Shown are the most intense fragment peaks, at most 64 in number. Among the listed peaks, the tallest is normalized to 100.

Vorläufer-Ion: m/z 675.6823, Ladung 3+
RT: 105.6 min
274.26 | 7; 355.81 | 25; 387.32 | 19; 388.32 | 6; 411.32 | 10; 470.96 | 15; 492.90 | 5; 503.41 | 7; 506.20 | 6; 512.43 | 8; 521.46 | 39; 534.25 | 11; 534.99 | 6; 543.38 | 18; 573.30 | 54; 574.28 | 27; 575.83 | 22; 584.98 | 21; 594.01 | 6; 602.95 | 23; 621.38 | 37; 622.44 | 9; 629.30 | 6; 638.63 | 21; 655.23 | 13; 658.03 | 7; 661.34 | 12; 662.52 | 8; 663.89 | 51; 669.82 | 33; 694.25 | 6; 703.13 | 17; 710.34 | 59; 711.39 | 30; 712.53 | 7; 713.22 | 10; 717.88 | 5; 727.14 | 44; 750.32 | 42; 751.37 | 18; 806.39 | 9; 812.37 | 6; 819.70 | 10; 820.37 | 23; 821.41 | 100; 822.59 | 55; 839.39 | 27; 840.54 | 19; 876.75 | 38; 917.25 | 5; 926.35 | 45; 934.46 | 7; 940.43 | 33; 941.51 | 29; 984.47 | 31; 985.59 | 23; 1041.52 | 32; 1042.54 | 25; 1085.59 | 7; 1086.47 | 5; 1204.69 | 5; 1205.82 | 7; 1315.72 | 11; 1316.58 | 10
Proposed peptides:
1. [+229.1629]-YIDEAYTTEHWIVR, probability 0.99
Molecular formula: C91[13C]4H138N21[15N]O27
Precursor error: +2.2 ppm
Bond coverage: 12 of 13
Protein: dolichyl-diphosphooligosaccharide--protein glycotransferase (PAPYR_2101, A0ABQ8UQT7)
Residues whose order the peaks leave open: Y1-I2
Annotation:
274.26 | 7 = y2; 355.81 | 25 = y5^2; 387.32 | 19 = y3; 388.32 | 6 = y3+i; 411.32 | 10 = b5^2 or y6-18^2; 470.96 | 15 = y7^2; 492.90 | 5 = unassigned; 503.41 | 7 = unassigned; 506.20 | 6 = b2; 512.43 | 8 = y8-18^2; 521.46 | 39 = y8^2; 534.25 | 11 = b7-18^2; 534.99 | 6 = unassigned; 543.38 | 18 = b7^2; 573.30 | 54 = y4; 574.28 | 27 = y4+i; 575.83 | 22 = unassigned; 584.98 | 21 = b8-18^2; 594.01 | 6 = unassigned; 602.95 | 23 = y9^2; 621.38 | 37 = b3; 622.44 | 9 = b3+i; 629.30 | 6 = y10-18^2; 638.63 | 21 = y10^2; 655.23 | 13 = unassigned; 658.03 | 7 = unassigned; 661.34 | 12 = unassigned; 662.52 | 8 = unassigned; 663.89 | 51 = unassigned; 669.82 | 33 = parent-18^3; 694.25 | 6 = unassigned; 703.13 | 17 = y11^2; 710.34 | 59 = y5; 711.39 | 30 = y5+i; 712.53 | 7 = unassigned; 713.22 | 10 = unassigned; 717.88 | 5 = b10-18^2; 727.14 | 44 = b10^2; 750.32 | 42 = b4; 751.37 | 18 = b4+i; 806.39 | 9 = unassigned; 812.37 | 6 = unassigned; 819.70 | 10 = unassigned; 820.37 | 23 = b11^2; 821.41 | 100 = b5; 822.59 | 55 = b5+i; 839.39 | 27 = y6; 840.54 | 19 = y6+i; 876.75 | 38 = b12^2; 917.25 | 5 = unassigned; 926.35 | 45 = b13^2; 934.46 | 7 = unassigned; 940.43 | 33 = y7; 941.51 | 29 = unassigned; 984.47 | 31 = b6; 985.59 | 23 = b6+i; 1041.52 | 32 = y8; 1042.54 | 25 = y8+i; 1085.59 | 7 = b7; 1086.47 | 5 = b7+i; 1204.69 | 5 = y9; 1205.82 | 7 = unassigned; 1315.72 | 11 = b9; 1316.58 | 10 = b9+i

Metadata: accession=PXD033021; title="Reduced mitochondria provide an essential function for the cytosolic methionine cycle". Sample source (organism): Paratrimastix pyriformis. Experimental condition: material: cells; tmt channels: differential centrifugation subcellular fractions (LOPIT). Protein digestion was performed with trypsin. The peptide ions were fragmented by CID; the mass spectrometer was Orbitrap Fusion. Fragment tolerance: 0.5 m/z.